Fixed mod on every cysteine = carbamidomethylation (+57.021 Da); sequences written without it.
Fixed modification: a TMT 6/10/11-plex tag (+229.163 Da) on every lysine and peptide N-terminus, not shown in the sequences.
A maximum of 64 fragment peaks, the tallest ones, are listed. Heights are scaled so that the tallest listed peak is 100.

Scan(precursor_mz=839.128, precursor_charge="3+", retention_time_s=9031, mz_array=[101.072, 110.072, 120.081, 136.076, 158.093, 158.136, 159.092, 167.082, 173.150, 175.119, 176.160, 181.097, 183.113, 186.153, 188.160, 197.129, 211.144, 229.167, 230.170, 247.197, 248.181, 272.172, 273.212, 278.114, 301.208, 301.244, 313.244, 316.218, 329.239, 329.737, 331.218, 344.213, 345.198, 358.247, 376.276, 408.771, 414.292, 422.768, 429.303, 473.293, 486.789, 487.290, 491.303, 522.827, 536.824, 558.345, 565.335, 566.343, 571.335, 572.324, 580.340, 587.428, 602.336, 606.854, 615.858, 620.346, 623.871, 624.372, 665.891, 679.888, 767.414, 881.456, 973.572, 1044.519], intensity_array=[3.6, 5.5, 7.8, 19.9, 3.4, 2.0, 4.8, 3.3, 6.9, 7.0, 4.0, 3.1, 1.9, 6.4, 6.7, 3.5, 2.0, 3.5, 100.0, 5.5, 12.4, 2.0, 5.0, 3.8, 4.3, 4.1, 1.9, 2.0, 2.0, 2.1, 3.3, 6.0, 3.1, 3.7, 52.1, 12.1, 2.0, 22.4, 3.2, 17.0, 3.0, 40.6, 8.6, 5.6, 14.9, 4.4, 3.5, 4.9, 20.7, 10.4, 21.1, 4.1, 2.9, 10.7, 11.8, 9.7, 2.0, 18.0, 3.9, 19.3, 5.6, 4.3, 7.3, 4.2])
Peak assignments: 101.072: Imm-Q, 120.081: Imm-F, 136.076: Imm-Y, 230.170: whole tag, 278.114: YN internal, 329.737: b2^2, 358.247: b3^2, 376.276: y1, 422.768: b4^2, 473.293: y2-18, 487.290: b5^2, 491.303: y2, 536.824: b6^2, 571.335: b7-18^2, 580.340: b7^2, 587.428: b1, 602.336: y3-18, 606.854: b8-18^2, 615.858: b8^2, 620.346: y3, 679.888: b9^2, 767.414: y4, 881.456: y5, 973.572: b5, 1044.519: y6
Possible sequences:
1. KAGEEVSAQLYNFEDK | 99%
PTMs: only the fixed ones
Molecular formula: C104[13C]12H182N23[15N]3O35
Monoisotopic mass: 2514.3575 Da
Intensity explained: 69%
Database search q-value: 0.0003
Protein: histidine--tRNA ligase (EHUX00137_LOCUS12384, A0A7S3S1S5)
Location: 129-144
Protein's organism: Emiliania huxleyi
Precursor neutral mass: 2514.362 Da
Residues the ladder does not order: none

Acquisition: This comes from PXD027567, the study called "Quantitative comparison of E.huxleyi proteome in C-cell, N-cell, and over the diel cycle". The biological material was derived from Emiliania huxleyi. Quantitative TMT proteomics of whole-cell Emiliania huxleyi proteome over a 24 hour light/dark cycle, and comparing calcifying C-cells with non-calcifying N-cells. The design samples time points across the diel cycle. Proteins were proteolysed with trypsin. The instrument in this experiment was Q Exactive HF; ions were fragmented by HCD.